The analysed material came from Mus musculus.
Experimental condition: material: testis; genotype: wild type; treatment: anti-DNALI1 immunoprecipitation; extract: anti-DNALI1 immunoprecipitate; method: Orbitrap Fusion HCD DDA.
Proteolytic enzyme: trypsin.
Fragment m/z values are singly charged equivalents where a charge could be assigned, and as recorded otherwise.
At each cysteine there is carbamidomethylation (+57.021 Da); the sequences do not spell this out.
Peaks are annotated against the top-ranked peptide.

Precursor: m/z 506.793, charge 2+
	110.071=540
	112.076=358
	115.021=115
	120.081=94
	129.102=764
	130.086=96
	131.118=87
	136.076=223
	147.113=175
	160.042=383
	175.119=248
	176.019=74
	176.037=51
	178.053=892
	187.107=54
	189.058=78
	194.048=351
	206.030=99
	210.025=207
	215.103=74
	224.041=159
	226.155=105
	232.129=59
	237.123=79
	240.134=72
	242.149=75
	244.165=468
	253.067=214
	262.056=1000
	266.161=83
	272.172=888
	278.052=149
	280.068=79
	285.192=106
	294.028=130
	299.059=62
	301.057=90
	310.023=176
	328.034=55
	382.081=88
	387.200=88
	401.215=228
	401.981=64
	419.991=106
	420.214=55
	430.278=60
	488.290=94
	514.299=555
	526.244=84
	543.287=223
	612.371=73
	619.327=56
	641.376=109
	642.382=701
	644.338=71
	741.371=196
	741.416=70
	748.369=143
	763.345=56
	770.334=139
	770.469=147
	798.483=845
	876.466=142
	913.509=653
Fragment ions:
m/z 272.172: y2+
m/z 798.483: y6+
m/z 913.509: y7+
m/z 514.299: y4+
m/z 175.119: y1+
m/z 401.215: y3+
m/z 215.103: b2+
m/z 612.371: b5+
m/z 741.416: b6+
m/z 187.107: a2+
Proposed sequence: VDK[+27.9949]KIEPR [strong]
PTMs: formylation on K3
Elemental formula: C44H77N13O14
Calculated mass: 1011.5713 Da
Share of listed intensity explained: 26%
Precursor neutral mass: 1011.571 Da
Order not shown by the fragments: K3-K4